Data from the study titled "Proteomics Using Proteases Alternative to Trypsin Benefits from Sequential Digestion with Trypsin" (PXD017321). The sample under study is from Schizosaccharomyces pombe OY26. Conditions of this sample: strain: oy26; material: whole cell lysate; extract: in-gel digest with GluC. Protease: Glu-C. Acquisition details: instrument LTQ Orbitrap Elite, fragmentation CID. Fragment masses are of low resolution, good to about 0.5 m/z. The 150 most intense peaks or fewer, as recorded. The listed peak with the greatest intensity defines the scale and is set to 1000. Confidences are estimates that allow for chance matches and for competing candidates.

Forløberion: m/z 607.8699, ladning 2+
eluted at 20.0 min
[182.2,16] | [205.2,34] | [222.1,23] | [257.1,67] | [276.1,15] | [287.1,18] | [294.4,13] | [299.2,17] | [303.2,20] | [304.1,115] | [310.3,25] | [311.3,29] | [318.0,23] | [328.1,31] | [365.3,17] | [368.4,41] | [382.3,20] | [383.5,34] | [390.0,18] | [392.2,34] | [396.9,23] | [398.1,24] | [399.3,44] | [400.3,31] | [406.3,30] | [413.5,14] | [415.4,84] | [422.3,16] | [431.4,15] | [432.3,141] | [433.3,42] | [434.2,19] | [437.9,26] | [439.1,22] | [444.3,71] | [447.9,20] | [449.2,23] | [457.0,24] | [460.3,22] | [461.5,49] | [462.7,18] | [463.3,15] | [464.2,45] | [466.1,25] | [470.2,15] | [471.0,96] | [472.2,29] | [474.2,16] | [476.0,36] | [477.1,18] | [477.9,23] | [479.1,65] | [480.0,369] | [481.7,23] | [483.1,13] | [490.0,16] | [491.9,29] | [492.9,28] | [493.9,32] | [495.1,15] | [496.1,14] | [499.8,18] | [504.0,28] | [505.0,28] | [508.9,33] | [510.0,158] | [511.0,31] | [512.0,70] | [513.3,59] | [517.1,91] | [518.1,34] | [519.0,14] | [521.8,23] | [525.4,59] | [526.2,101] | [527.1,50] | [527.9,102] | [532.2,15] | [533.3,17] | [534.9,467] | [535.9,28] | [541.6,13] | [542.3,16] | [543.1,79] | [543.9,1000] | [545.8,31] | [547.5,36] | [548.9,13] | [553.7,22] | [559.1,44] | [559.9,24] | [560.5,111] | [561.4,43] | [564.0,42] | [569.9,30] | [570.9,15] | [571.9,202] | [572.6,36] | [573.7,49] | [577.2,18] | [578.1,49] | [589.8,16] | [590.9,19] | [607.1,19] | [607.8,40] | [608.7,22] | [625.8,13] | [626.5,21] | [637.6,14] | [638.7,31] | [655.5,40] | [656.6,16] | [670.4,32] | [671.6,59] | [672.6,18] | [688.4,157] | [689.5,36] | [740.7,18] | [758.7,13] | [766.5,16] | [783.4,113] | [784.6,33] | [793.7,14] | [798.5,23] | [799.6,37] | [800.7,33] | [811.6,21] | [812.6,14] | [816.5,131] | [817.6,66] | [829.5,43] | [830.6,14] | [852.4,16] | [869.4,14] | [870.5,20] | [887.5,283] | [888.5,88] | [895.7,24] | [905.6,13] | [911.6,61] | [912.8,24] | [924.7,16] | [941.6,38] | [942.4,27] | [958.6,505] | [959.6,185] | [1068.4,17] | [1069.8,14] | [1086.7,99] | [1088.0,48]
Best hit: KKAAQQKKRE
Posterior probability: 99%
Molecular formula: C51H95N19O15; Monoisotopic mass: 1213.7255 Da; Mass error: -0.2 ppm; Protein match: Large ribosomal subunit protein uL30C (rpl701, O60143); Residues: 41-50; Measured neutral mass: 1213.725 Da; Order taken from the database: R9-E10
Matched peaks: y2 304.1, y3 432.3, y4 560.5, y5 688.4, y6 816.5, y7 887.5, y8 958.6, y8²⁺ 480.0, y9 1086.7, y9²⁺ 543.9, b2 257.1, b4 399.3, b6 655.5, b7 783.4, b8 911.6, y5-H2O 670.4, y6-H2O 798.5, y7-NH3 870.5, b3-H2O 310.3, b3-NH3 311.3, b4-NH3 382.3, y3 isotope 433.3, y4 isotope 561.4, b6 isotope 656.6, y5 isotope 689.5, y6 isotope 817.6, y7 isotope 888.5, b8 isotope 912.8, y8 isotope 959.6